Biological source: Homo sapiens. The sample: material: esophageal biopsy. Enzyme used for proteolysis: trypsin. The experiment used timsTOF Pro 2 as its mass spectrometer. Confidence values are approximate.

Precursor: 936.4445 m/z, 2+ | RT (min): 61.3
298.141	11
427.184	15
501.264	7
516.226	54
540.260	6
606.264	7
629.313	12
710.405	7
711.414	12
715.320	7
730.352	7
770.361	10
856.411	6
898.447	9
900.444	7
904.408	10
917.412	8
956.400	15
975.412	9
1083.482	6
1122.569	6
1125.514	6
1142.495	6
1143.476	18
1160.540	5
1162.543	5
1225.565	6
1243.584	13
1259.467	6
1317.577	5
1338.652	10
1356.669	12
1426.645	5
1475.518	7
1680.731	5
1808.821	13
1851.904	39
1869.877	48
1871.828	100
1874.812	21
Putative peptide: TQTAVASEEGPATLPEAEA
Estimated probability: 90%
PTMs: none
Calculated monoisotopic mass: 1870.8796 Da
Error: -2.8 ppm
Bond coverage: 6 of 18
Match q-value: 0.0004
Protein match: Spectrin beta chain, non-erythrocytic 2 (SPTBN2, O15020)
Location: 1084-1102
Protein's organism: Homo sapiens
Precursor neutral mass: 1870.874 Da
Residues whose order the peaks leave open: T1-V5, A6-E9, P11-A12, P15-A19
Assignments: b5 501.26, y5 516.23, y6 629.31, y7 730.35, b8-H2O 770.36, y9 898.45, b9 917.41, b12-NH3 1125.51, b13-H2O 1225.57, b13 1243.58, b14-H2O 1338.65, b14 1356.67